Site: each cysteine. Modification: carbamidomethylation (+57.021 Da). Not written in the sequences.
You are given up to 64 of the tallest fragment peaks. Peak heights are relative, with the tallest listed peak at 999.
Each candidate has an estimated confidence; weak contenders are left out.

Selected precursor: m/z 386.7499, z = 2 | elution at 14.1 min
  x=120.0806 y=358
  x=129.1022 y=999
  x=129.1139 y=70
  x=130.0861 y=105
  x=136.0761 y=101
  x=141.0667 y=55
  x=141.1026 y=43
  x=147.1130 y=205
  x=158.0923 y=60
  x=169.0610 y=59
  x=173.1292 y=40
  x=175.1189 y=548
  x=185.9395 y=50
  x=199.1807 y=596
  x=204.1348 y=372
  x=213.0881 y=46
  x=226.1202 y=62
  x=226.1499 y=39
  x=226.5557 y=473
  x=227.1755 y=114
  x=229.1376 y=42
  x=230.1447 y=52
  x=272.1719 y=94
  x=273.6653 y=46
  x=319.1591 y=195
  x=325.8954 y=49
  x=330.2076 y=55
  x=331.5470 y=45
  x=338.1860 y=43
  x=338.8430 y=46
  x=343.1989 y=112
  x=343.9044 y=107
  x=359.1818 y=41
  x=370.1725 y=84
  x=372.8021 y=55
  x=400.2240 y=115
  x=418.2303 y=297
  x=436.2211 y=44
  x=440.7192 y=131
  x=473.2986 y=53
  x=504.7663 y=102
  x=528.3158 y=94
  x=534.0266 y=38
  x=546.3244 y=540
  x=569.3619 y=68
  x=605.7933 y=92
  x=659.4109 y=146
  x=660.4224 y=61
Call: LIKVDGK (prob. 0.99)
Modified residues: none
Mass error: -0.2 ppm
Intensity explained: 56%
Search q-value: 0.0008
Residues whose order the peaks leave open: none
Marked peaks: y1-H2O (129.1022) | y1-NH3 (130.0861) | y1 (147.1130) | a2 (199.1807) | y2 (204.1348) | b2 (227.1755) | y5(2+) (273.6653) | y3 (319.1591) | y6(2+) (330.2076) | int KVD (343.1989) | y4-H2O (400.2240) | y4 (418.2303) | y5-H2O (528.3158) | y5 (546.3244) | b5 (569.3619) | y6 (659.4109)

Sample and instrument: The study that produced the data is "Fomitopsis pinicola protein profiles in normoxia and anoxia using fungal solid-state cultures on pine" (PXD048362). Origin (species): Fomitopsis pinicola. The peptides come from proteins digested with trypsin. Instrument of acquisition: Orbitrap Exploris 480.